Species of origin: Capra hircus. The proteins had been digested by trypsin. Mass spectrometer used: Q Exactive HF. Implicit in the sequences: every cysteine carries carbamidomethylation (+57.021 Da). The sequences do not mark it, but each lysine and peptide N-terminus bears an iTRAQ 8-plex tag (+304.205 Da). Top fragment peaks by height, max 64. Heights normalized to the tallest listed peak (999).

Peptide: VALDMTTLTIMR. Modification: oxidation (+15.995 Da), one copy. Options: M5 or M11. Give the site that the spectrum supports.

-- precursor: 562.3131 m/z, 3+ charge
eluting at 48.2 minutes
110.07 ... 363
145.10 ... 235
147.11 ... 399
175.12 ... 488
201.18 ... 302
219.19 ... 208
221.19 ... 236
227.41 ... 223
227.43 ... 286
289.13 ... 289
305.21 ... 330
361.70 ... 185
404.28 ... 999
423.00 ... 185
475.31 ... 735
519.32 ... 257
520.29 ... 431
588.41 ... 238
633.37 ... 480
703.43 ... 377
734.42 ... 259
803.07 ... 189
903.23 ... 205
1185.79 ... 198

Checked against y4+ at 520.29, y5+ at 633.37 and y6+ at 734.42: M5 fits, no fit for M11. The site of modification is M5; the peptide is VALDM[+15.9949]TTLTIMR.

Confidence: 0.99
Matched peaks: 175.12 y1+ | 289.13 y2-NH3+ | 404.28 b1+ | 475.31 b2+ | 520.29 y4+ | 588.41 b3+ | 633.37 y5+ | 703.43 b4+ | 734.42 y6+